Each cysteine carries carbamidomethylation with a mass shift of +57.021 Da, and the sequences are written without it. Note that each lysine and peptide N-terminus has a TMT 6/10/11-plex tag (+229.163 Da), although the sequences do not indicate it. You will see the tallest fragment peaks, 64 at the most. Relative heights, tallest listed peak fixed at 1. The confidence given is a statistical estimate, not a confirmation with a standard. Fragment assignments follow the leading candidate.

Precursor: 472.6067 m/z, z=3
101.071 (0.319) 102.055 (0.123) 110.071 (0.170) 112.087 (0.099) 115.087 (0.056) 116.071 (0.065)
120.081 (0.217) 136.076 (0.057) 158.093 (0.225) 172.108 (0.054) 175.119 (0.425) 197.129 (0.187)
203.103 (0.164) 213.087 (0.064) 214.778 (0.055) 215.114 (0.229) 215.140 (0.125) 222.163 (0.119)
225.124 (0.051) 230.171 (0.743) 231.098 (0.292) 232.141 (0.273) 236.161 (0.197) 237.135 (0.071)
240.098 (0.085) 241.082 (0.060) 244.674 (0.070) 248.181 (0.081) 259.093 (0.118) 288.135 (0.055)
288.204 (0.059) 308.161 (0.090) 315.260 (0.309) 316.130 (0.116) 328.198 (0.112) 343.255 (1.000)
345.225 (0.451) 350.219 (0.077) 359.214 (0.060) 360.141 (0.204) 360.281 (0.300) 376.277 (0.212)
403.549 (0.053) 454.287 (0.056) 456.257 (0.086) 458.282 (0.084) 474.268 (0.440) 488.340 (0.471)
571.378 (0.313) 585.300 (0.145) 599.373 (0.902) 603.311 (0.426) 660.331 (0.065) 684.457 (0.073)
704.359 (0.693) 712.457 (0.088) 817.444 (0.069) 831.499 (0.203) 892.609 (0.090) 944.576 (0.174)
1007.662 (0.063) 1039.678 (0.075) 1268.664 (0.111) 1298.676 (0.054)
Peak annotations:
y1 175.119
y2 232.141
y3 345.225
y4 474.268
y5 603.311
y6 704.359
y7 817.444
b1 343.255
b3 599.373
b4 712.457
y1-NH3 158.093
y2-NH3 215.114
y3-NH3 328.198
y4-H2O 456.257
y5-H2O 585.300
b2-NH3 454.287
a1 315.260
a3 571.378
a4 684.457
int(LT-H2O) 197.129
int(TE-CO) 203.103
int(TE-H2O) 213.087
int(LT) 215.140
int(TE) 231.098
int(EE-H2O) 241.082
int(EE) 259.093
int(TEE) 360.141
immonium Q 101.071
immonium E 102.055
immonium R-NH3 112.087
intact tag 230.171
Best hit: IQQLTEEIGR, 99%
Mods: only the fixed ones
Molecular formula: C58[13C]4H107N16[15N]O20
Theoretical neutral mass: 1414.7983 Da
Bonds covered: 8 of 9
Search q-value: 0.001
Protein match: Nucleoprotein TPR (TPR, P12270)
Organism: Homo sapiens
Neutral mass: 1414.798 Da
Order not shown by the fragments: none

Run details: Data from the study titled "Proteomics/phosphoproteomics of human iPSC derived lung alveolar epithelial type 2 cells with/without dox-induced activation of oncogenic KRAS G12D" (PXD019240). organism=Homo sapiens. Sample details: strain: iPSC line with NKX2-1 GFP and SFTPC tdTomato reporters; material: iPSC-derived alveolar epithelial type 2 cells; genotype: doxycycline-inducible KRAS G12D in AAVS1; extract: whole proteome; tmt mix: doxycycline vs vehicle. The digesting enzyme was trypsin. The instrument in this experiment was Q Exactive HF-X. Note that fragments of known charge are reported as if singly charged.